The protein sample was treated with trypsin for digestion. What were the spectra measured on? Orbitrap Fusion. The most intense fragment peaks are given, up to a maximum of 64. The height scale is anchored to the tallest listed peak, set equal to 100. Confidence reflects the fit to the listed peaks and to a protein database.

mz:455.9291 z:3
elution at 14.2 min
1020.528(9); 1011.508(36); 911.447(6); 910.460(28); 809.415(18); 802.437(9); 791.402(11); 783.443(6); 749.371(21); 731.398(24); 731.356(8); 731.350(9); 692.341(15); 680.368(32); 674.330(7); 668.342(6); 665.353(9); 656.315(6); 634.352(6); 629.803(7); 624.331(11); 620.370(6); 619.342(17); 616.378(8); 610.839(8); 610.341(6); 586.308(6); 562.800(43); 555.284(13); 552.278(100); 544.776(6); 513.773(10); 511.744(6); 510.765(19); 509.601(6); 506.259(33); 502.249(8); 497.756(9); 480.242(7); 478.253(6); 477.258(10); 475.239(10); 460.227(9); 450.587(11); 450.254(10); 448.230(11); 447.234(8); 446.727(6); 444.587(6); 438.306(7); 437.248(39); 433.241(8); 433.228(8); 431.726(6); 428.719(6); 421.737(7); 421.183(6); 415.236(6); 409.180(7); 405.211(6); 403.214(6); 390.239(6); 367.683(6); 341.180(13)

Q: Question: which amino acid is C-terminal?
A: R, arginine.

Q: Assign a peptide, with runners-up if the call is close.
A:
  KIITTEKDYVR | 99%

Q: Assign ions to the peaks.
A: {"552.278": "y4", "562.800": "y9^2", "437.248": "y3", "1011.508": "y8", "506.259": "y8^2", "680.368": "y5", "910.460": "y7", "809.415": "y6", "619.342": "y10^2", "450.587": "prec-NH3^3 13C", "791.402": "y6-H2O", "450.254": "prec-NH3^3", "610.839": "y10-H2O^2 13C", "438.306": "b4-H2O", "405.211": "y6^2", "446.727": "y7-H2O^2", "610.341": "y10-H2O^2"}